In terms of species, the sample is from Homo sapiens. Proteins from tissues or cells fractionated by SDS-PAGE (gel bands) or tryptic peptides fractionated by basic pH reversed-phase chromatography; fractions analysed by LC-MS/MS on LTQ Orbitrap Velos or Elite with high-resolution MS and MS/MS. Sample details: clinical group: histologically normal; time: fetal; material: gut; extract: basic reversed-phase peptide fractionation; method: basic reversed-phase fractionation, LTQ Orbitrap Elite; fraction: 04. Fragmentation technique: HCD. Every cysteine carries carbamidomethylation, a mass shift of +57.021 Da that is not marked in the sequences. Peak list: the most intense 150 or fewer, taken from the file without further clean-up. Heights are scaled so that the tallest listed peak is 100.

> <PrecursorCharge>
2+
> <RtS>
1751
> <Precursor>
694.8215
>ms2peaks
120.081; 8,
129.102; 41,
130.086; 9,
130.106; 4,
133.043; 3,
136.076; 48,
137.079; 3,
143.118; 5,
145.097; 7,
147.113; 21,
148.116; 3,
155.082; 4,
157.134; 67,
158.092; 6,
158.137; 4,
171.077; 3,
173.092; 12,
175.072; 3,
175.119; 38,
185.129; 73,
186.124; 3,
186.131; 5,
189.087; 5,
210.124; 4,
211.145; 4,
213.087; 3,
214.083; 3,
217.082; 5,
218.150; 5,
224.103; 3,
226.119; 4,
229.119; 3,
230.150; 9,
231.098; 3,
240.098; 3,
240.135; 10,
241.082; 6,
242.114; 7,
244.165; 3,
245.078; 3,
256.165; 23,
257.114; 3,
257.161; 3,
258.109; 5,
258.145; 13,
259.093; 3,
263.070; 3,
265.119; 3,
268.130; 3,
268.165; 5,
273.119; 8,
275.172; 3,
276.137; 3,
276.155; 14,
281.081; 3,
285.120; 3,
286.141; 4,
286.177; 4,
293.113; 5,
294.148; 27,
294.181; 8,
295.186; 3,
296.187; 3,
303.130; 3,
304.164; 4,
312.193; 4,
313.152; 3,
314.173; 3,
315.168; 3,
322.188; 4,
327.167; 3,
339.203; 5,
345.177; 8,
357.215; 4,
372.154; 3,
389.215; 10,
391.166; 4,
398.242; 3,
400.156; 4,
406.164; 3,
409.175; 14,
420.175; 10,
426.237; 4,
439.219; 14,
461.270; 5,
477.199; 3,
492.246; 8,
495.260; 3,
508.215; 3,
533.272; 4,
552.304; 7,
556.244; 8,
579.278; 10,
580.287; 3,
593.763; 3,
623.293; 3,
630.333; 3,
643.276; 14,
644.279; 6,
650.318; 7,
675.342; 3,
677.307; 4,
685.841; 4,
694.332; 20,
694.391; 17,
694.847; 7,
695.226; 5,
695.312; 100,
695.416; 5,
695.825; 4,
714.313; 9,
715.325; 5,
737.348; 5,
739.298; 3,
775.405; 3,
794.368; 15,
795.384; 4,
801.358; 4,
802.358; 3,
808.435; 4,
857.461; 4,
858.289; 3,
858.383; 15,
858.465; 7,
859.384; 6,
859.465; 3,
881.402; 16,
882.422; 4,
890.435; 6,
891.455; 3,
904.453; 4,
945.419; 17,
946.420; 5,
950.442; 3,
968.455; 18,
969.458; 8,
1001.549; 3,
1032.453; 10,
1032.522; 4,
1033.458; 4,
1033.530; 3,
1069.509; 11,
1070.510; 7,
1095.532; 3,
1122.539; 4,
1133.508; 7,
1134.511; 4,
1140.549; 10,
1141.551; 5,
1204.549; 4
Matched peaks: 147.113 y1 +K; 294.148 y2 +M[Oxidation]; 409.175 y3 +D; 556.244 y4 +F; 643.276 y5 +S; 714.313 y6 +A; 185.129 b2 +AL; 256.165 b3 +A; 357.215 b4 +T; 129.102 y1-H2O; 130.086 y1-NH3; 230.150 y2-CH4SO; 276.137 y2-H2O; 345.177 y3-CH4SO; 391.166 y3-H2O; 492.246 y4-CH4SO; 579.278 y5-CH4SO; 650.318 y6-CH4SO; 737.348 y7-CH4SO; 794.368 y8-CH4SO; 881.402 y9-CH4SO; 339.203 b4-H2O; 426.237 b5-H2O; 157.134 a2; 268.165 int(LAT-H2O); 286.177 int(LAT); 303.130 int(SGSA); 120.081 immonium F; 130.106 y1-H2O iso1; 148.116 y1 iso1; 158.137 a2 iso1; 186.131 b2 iso1; 580.287 y5-CH4SO iso1; 644.279 y5 iso1
Shortlist:
1. ALATSSGSASFDM[Oxidation]K (prob. 0.99)
Modified residues: oxidation on M13 | Molecular formula: C57H93N15O23S | Calculated monoisotopic mass: 1387.6289 Da | Precursor error: -0.4 ppm | Share of listed intensity explained: 37% | Species: Homo sapiens